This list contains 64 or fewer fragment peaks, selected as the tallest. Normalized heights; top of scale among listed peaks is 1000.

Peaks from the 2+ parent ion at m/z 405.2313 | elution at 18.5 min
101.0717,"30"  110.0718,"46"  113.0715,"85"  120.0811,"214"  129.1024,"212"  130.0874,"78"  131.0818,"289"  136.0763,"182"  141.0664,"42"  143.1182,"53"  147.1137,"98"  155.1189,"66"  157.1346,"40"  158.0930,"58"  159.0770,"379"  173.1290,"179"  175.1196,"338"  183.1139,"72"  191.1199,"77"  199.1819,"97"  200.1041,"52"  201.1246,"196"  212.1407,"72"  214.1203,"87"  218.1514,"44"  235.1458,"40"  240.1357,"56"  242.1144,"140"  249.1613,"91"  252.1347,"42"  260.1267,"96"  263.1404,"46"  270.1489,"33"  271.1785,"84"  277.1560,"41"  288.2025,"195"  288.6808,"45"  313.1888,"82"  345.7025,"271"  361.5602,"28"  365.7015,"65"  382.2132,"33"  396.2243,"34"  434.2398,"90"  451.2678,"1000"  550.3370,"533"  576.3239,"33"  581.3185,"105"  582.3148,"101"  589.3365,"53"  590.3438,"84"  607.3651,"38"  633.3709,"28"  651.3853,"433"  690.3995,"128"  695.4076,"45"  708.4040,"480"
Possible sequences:
* TGTVYLR	0.99
PTMs: none
Theoretical neutral mass: 808.4443 Da
Mass error: +4.6 ppm
Intensity explained: 71%
From protein: NifU-like protein, mitochondrial (NFU1, P32860)
Residues: 185-191
Neutral mass: 808.448 Da
Order not fixed by the main ion series: none
Explained peaks:
- y1, 175.12
- y2, 288.20
- y3, 451.27
- y4, 550.34
- y5, 651.39
- y6, 708.40
- b2, 159.08
- b3, 260.13
- y1-NH3, 158.09
- y2-NH3, 271.18
- y3-NH3, 434.24
- y5-H2O, 633.37
- y6-H2O, 690.40
- y6-H2O++, 345.70
- b2-H2O, 141.07
- b3-H2O, 242.11
- a2, 131.08
- precursor-H2O++, 396.22
- int(TV-CO), 173.13
- int(TV-H2O), 183.11
- int(TV), 201.12
- int(VY-CO), 235.15
- int(YL-CO), 249.16
- int(VY), 263.14
- int(YL), 277.16
- imm. Y, 136.08

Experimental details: The sample under study is from Saccharomyces cerevisiae. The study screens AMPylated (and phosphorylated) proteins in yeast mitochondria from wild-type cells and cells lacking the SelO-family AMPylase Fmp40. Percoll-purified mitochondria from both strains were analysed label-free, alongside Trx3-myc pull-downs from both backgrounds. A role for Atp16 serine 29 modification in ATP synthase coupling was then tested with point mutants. Sample conditions: material: mitochondria; genotype: wild type; method: Orbitrap Exploris 480, DDA positive mode. Proteins were digested with trypsin. The fragmentation method was HCD.